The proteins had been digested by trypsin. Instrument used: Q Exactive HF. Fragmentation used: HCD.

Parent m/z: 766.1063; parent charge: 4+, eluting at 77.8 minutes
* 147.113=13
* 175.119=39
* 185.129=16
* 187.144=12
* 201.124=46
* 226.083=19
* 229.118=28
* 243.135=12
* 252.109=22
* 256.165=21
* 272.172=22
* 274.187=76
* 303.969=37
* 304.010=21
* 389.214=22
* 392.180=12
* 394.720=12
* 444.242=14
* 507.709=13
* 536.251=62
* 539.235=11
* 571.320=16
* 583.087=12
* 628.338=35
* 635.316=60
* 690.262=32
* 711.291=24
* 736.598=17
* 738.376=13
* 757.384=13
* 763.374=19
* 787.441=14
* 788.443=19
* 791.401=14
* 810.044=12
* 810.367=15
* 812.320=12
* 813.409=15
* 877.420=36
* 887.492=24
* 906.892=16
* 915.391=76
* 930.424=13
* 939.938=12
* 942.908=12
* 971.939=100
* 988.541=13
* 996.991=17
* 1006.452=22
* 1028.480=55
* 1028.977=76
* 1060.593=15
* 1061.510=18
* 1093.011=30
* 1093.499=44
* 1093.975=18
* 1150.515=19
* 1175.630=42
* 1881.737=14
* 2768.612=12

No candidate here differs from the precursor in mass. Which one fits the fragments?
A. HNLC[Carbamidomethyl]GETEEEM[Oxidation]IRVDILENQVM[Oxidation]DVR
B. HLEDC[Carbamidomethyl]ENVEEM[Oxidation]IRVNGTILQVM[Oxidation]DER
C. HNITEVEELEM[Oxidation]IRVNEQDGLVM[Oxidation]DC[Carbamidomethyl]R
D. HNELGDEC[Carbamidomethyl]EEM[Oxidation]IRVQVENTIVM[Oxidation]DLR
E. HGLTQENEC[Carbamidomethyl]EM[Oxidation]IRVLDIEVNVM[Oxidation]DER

(A)

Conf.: 99%
Matched peaks: 175.119 y1 | 201.124 int DI-CO | 229.118 int DI | 243.135 int LE | 252.109 b2 | 274.187 y2 | 389.214 y3 | 536.251 y4 | 539.235 b13+++ | 571.320 y5-CH4SO | 635.316 y5 | 711.291 b6 | 763.374 y6 | 812.320 b7 | 877.420 y7 | 906.892 b15-NH3++ | 915.391 b15++ | 971.939 b16++ | 1006.452 y8 | 1028.480 b17++ | 1028.977 b17++ 13C | 1093.011 b18++